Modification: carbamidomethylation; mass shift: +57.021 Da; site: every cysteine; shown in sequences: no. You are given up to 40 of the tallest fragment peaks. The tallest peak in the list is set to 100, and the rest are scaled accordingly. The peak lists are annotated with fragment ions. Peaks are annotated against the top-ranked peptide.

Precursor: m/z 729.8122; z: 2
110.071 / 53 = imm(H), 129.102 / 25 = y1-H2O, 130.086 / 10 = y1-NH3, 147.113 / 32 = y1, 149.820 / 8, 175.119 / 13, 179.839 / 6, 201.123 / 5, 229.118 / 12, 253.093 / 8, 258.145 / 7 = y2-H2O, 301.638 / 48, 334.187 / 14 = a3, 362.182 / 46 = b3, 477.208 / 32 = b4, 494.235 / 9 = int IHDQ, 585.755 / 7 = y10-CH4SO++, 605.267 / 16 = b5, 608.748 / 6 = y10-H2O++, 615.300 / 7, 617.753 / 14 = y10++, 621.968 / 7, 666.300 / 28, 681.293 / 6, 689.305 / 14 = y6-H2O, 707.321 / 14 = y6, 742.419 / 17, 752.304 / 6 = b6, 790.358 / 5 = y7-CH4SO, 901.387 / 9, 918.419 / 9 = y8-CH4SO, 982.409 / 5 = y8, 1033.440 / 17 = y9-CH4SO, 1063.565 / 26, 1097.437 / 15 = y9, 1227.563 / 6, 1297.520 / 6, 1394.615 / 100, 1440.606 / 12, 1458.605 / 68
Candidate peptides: {"(pyro)-QIHDQM(ox)TQDSEK": "confident, 99%"}
Elemental formula: C58H91N17O25S
Mass error: +0.4 ppm
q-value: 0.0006
Observed mass: 1457.610 Da
Order not fixed by the main ion series: Q1-I2, T7-E11

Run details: The biological source of the sample is Xenopus laevis. Sample details: material: calvaria bone (frontoparietal); time: stage NF60 (metamorphic tadpole). Proteins were cut into peptides with trypsin. The mass spectrometer used for acquisition was Q Exactive HF-X. Fragment m/z values are singly charged equivalents where a charge could be assigned, and as recorded otherwise.